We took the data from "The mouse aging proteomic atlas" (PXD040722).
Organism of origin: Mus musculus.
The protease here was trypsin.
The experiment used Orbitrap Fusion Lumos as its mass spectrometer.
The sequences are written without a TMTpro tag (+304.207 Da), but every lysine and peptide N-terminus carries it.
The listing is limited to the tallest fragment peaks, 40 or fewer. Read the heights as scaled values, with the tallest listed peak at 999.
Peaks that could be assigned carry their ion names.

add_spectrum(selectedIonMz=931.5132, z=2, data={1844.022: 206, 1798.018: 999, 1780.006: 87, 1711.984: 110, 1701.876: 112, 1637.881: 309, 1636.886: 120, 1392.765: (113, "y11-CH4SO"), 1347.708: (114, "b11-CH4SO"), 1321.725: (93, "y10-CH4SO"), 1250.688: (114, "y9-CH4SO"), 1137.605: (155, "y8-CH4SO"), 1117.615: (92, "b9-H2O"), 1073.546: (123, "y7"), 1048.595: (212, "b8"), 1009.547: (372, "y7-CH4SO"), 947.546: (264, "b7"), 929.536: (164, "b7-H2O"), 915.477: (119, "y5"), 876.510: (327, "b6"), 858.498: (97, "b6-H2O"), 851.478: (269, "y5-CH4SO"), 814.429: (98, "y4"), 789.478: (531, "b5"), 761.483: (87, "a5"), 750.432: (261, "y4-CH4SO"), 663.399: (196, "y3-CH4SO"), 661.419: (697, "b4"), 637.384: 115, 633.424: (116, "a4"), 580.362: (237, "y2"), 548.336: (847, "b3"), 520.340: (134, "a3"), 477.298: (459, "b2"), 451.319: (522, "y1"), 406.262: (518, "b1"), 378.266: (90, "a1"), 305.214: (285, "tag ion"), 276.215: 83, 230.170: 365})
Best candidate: TAALQSATSM[Oxidation]EK, 0.99
Modified residues: oxidation on M10
Calculated monoisotopic mass: 1861.0112 Da
Bond coverage: 10 of 11
Protein match: Dystrophin (Dmd, P11531)
Protein positions: 2062-2073
Taxon: Mus musculus
Order taken from the database: S9-M10